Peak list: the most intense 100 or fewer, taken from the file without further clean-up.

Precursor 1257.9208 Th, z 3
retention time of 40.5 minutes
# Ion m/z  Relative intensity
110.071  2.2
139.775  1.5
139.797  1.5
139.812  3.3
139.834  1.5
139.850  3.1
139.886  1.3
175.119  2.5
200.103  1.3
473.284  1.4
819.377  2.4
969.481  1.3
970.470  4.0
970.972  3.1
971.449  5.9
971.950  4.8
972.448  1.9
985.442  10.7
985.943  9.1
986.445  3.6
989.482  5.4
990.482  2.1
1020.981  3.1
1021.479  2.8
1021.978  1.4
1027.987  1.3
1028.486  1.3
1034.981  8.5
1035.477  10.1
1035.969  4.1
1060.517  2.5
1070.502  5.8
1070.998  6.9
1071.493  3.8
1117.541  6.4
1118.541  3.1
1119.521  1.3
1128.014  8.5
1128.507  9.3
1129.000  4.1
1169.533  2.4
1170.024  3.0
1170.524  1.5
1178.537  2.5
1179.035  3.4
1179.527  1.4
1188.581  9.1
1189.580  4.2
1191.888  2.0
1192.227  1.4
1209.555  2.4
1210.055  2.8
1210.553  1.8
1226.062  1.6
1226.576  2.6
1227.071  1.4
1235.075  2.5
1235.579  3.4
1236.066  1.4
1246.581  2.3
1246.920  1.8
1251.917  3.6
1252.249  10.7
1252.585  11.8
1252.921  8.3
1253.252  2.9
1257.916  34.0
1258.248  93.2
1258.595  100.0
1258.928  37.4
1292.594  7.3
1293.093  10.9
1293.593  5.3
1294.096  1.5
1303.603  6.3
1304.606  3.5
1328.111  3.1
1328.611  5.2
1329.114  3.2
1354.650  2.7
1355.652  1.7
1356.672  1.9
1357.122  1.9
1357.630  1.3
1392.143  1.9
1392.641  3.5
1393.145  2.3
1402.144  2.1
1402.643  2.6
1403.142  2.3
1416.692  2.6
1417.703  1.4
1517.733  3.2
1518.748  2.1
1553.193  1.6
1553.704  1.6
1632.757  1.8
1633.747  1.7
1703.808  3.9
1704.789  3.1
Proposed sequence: AQGGIAAVWDRNDSFEDHVADTLDAGAGLCNEQAVR, probability 99%
Elemental formula: C158H243N49O57S | Calculated mass: 3770.7343 Da | Matched intensity: 67% | Backbone bonds with an ion: 18 of 35 | From protein: L-aspartate oxidase (Amuc_1079, B2UR20)
Matched peaks: {"1258.248": "precursor^3 isotope", "1257.916": "precursor^3", "1252.585": "precursor-17^3 isotope", "1293.093": "b(24)^2 isotope", "1252.249": "precursor-17^3", "985.442": "b(18)^2", "1035.477": "b(19)^2 isotope", "1128.507": "b(21)^2 isotope", "1188.581": "y(12)", "985.943": "b(18)^2 isotope", "1034.981": "b(19)^2", "1128.014": "b(21)^2", "1252.921": "precursor-17^3 2nd isotope", "1292.594": "b(24)^2", "1070.998": "b(20)^2 isotope", "1117.541": "y(11)", "1303.603": "y(13)", "1070.502": "b(20)^2", "989.482": "y(9)", "1293.593": "b(24)^2 2nd isotope", "1328.611": "b(25)^2 isotope", "1189.580": "y(12) isotope", "1035.969": "b(19)^2 2nd isotope", "1129.000": "b(21)^2 2nd isotope", "970.470": "y(19)^2", "1703.808": "y(17)", "1071.493": "b(20)^2 2nd isotope", "986.445": "b(18)^2 2nd isotope", "1251.917": "precursor-18^3", "1392.641": "b(27)^2 isotope", "1304.606": "y(13) isotope", "1179.035": "b(22)^2 isotope", "1235.579": "b(23)^2 isotope", "1517.733": "y(15)", "1329.114": "b(25)^2 2nd isotope", "1328.111": "b(25)^2", "1118.541": "y(11) isotope", "970.972": "y(19)^2 isotope", "1253.252": "precursor-17^3 3rd isotope", "1210.055": "y(23)^2 isotope", "1354.650": "b(13)", "1416.692": "y(14)", "1402.643": "y(26)^2 isotope", "175.119": "y(1)", "1235.075": "b(23)^2", "1178.537": "b(22)^2", "1060.517": "y(10)", "819.377": "y(7)", "1169.533": "b(22)-18^2", "1209.555": "y(23)^2", "1393.145": "b(27)^2 2nd isotope", "1403.142": "y(26)^2 2nd isotope", "110.071": "Imm-H", "1402.144": "y(26)^2", "990.482": "y(9) isotope", "1518.748": "y(15) isotope", "1392.143": "b(27)^2", "1632.757": "y(16)", "1210.553": "y(23)^2 2nd isotope", "1355.652": "b(13) isotope", "1633.747": "y(16) isotope", "1226.062": "b(23)-18^2", "1294.096": "b(24)^2 3rd isotope", "1417.703": "y(14) isotope", "1179.527": "b(22)^2 2nd isotope", "473.284": "y(4)", "1028.486": "y(20)^2 isotope", "969.481": "b(10)", "1027.987": "y(20)^2", "200.103": "b(2)"}

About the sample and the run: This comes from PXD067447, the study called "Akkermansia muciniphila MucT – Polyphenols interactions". This one is from Akkermansia muciniphila ATCC BAA-835. Sample details: strain: MucT (ATCC BAA-835); material: cells; medium: basal medium; treatment: vehicle control; time: 12 h. The digestion used trypsin. Instrument: Orbitrap Exploris 480, HCD.